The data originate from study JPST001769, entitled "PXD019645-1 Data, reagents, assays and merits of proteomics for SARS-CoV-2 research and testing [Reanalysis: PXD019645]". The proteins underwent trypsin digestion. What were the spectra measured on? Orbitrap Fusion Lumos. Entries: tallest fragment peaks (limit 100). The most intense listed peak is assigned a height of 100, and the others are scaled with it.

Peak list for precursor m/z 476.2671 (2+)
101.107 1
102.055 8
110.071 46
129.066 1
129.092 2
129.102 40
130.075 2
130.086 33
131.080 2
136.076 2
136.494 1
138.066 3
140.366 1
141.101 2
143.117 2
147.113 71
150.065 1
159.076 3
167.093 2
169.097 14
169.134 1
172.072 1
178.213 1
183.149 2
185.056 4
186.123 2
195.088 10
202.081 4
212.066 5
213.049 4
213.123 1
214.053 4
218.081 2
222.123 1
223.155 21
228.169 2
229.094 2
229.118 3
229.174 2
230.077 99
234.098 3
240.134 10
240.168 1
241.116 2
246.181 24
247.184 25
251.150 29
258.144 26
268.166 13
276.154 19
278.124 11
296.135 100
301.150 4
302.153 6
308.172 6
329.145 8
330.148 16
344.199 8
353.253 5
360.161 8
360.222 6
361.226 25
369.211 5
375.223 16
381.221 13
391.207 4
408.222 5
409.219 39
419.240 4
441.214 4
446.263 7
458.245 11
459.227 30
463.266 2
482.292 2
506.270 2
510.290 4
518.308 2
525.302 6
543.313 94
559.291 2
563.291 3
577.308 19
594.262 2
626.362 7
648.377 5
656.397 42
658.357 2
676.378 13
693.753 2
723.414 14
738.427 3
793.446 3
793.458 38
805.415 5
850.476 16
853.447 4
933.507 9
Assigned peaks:
101.107 → immonium K
102.055 → immonium E
110.071 → immonium H
129.102 → y1-H2O+
130.086 → y1-NH3+
131.080 → a2+
141.101 → int(PA-CO)
147.113 → y1+
159.076 → b2+
167.093 → int(GH-CO)
169.097 → int(PA)
195.088 → int(GH)
223.155 → int(HL-CO)
229.118 → int(VE)
251.150 → int(HL)
258.144 → y2-H2O+
268.166 → int(PAV)
276.154 → y2+
278.124 → b3-H2O+
296.135 → b3+
308.172 → int(GHL)
375.223 → y3+
381.221 → a4+
391.207 → b4-H2O+
409.219 → b4+
419.240 → int(HLPA)
446.263 → y4+
506.270 → b5+
525.302 → y5-H2O+
543.313 → y5+
577.308 → b6+
656.397 → y6+
676.378 → b7+
793.458 → y7+
805.415 → b8+
850.476 → y8+
Peptide: TGHLPAVEK
Probability correct: 99%
Monoisotopic mass: 950.5185 Da | Bonds covered: 8 of 8 | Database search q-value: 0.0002 | Residues whose order the peaks leave open: none